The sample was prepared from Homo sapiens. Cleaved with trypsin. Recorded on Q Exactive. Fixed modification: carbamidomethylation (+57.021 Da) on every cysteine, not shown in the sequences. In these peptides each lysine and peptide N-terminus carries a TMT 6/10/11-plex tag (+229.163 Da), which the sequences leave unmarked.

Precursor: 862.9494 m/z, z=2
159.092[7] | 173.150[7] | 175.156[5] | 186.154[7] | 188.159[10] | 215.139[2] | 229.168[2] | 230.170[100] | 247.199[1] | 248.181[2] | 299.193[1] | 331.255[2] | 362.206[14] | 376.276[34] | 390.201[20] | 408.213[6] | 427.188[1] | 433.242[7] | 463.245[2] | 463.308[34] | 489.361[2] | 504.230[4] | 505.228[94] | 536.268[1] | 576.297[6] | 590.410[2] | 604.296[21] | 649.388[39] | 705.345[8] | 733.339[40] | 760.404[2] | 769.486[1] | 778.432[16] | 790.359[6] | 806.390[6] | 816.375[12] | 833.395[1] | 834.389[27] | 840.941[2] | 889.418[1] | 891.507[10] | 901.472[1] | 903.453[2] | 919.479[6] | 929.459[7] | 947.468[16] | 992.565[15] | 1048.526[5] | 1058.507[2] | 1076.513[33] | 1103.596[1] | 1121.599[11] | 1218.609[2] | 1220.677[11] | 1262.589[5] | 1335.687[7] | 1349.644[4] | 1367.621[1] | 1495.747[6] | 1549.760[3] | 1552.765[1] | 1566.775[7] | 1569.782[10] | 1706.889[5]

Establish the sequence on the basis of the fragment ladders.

The uncharged mass of the precursor at m/z 862.9494 (2+) is 1723.884 Da.

Reading the y ions from the C-terminus, with water plus a proton (19.018) as the start:
y1 376.276: +357.258 = K(+229.16)
y2 463.308: +87.032 = S
y3 649.388: +186.080 = W
y4 778.432: +129.044 = E
y5 891.507: +113.075 = L/I
y6 992.565: +101.058 = T
y7 1121.599: +129.034 = E
y8 1220.677: +99.078 = V
y9 1335.687: +115.010 = D
From the final y ion to the full peptide (MH+): 389.20 = C(+57.02) with the terminal +229.16

Start at 1.007 (a proton) and follow the b series from the N-terminus:
b1 390.201: +389.194 = C(+57.02) with the terminal +229.16
b2 505.228: +115.027 = D
b3 604.296: +99.068 = V
b4 733.339: +129.043 = E
b5 834.389: +101.050 = T
b6 947.468: +113.079 = L/I
b7 1076.513: +129.045 = E
b8 1262.589: +186.076 = W
From: last b ion; to: whole peptide (MH+ - H2O); difference: 444.29 = a mass that would fit K(+229.16) + S

The match is CDVETLEWSK (calculated mass 1723.886 Da). The mass differences alone cannot distinguish L from I.

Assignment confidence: 99%
Peak annotations:
| m/z | ion |
|---|---|
| 376.276 | y1 |
| 463.308 | y2 |
| 649.388 | y3 |
| 778.432 | y4 |
| 891.507 | y5 |
| 992.565 | y6 |
| 1121.599 | y7 |
| 1220.677 | y8 |
| 1335.687 | y9 |
| 390.201 | b1 |
| 505.228 | b2 |
| 604.296 | b3 |
| 733.339 | b4 |
| 834.389 | b5 |
| 947.468 | b6 |
| 1076.513 | b7 |
| 1262.589 | b8 |
| 1349.644 | b9 |
| 1103.596 | y7-H2O |
| 816.375 | b5-H2O |
| 929.459 | b6-H2O |
| 1058.507 | b7-H2O |
| 362.206 | a1 |
| 576.297 | a3 |
| 705.345 | a4 |
| 806.390 | a5 |
| 919.479 | a6 |
| 215.139 | int TL |
| 159.092 | imm. W |
| 230.170 | tag ion |